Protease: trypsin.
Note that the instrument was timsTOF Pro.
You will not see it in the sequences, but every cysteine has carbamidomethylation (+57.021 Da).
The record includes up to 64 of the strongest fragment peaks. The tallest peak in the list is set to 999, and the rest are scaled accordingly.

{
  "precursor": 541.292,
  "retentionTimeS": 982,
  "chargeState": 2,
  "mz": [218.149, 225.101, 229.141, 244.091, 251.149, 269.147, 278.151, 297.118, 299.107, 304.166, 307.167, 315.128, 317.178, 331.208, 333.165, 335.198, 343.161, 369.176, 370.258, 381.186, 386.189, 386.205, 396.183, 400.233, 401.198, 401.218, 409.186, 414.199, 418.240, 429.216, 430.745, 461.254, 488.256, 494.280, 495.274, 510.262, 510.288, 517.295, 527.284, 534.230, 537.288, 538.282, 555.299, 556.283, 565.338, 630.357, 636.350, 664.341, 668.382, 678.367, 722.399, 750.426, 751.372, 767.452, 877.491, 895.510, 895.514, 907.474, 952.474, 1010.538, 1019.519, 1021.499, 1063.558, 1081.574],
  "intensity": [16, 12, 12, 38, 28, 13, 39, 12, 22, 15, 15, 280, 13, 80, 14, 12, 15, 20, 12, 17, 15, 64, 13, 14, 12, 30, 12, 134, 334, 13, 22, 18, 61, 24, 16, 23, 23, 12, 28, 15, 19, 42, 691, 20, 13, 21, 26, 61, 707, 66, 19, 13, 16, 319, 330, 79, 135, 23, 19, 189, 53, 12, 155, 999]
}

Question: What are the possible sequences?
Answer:
1. ADQVLHSGVR: confident

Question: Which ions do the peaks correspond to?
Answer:
y_3 331.21
y_4 418.24
y_5 555.30
y_5++ 278.15
y_6 668.38
y_7 767.45
y_8 895.51
y_9 1010.54
b_3 315.13
b_4 414.20
b_5 527.28
b_6 664.34
b_7 751.37
y_4-H2O 400.23
y_4-NH3 401.22
y_5-H2O 537.29
y_5-H2O++ 269.15
y_7-NH3 750.43
y_8-H2O 877.49
b_3-H2O 297.12
b_4-H2O 396.18
a_4 386.21
a_6 636.35
prec 1081.57
int DQ 244.09
int LH 251.15
int DQV 343.16
int HSGV 381.19

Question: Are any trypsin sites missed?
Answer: None.

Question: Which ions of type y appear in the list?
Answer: y3, y4, y5, y6, y7, y8 and y9.

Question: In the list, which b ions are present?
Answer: b3, b4, b5, b6 and b7.

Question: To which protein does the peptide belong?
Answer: Cell division protein FtsZ (ftsZ, B8H080), residues 189 to 198.